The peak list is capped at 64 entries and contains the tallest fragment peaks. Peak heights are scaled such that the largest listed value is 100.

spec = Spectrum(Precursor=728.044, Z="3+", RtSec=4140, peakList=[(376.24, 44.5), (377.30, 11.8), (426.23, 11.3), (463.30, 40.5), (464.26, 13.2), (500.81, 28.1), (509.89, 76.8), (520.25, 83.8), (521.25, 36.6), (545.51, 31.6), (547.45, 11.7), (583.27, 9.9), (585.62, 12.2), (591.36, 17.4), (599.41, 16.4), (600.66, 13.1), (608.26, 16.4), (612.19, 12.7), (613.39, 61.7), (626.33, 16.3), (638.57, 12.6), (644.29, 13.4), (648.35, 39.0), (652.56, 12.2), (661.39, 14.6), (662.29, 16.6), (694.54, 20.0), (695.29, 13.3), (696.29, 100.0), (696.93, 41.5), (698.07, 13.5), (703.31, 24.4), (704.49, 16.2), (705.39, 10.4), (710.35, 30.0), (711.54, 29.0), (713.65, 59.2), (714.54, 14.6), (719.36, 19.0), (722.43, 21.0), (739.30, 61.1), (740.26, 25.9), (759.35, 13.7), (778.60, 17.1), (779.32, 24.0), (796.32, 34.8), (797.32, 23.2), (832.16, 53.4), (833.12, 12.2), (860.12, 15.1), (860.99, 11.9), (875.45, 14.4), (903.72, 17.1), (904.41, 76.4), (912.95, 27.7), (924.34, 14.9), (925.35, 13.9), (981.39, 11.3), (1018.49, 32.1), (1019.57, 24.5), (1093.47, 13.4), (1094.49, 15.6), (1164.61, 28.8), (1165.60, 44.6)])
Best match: ASAEGPLLGPEAAPSGEGAGSK[+229.1629] - very strong, 99%
Monoisotopic mass: 2181.1116 Da; Bonds covered: 11 of 21; Stretches of unproven order: A1-E4, G5-L7, G9-A12, P14-G16
Interpreted peaks: 376.24: y(1); 377.30: y(1) iso1; 463.30: y(2); 464.26: y(2) iso1; 509.89: y(9)^2; 520.25: y(3); 521.25: y(3) iso1; 545.51: y(10)^2; 547.45: b(12)^2; 583.27: b(13)^2; 591.36: y(4); 608.26: b(7)-H2O; 626.33: b(7); 648.35: y(5); 703.31: b(16)^2; 739.30: b(8); 740.26: b(8) iso1; 796.32: b(18)^2 or b(9); 832.16: b(19)^2; 904.41: b(21)^2 or y(8)-NH3; 912.95: y(18)^2; 1018.49: y(9); 1019.57: y(9) iso1; 1093.47: b(12); 1164.61: b(13)

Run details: Species: Homo sapiens. Chemoproteomic target identification for a tau-aggregate clearing compound: SH-SY5Y cells were treated with photoaffinity/alkyne probe compounds with or without excess competitor compound, and probe-labelled proteins were enriched and quantified by TMT multiplexing. The study aims to find the protein targets (e.g. ER thioredoxin-domain proteins) that mediate tau aggregate clearance. Peptides were produced with trypsin as the protease. These are CID spectra acquired on Orbitrap Fusion Lumos. Low-resolution MS/MS; allow 0.5 m/z on fragment masses.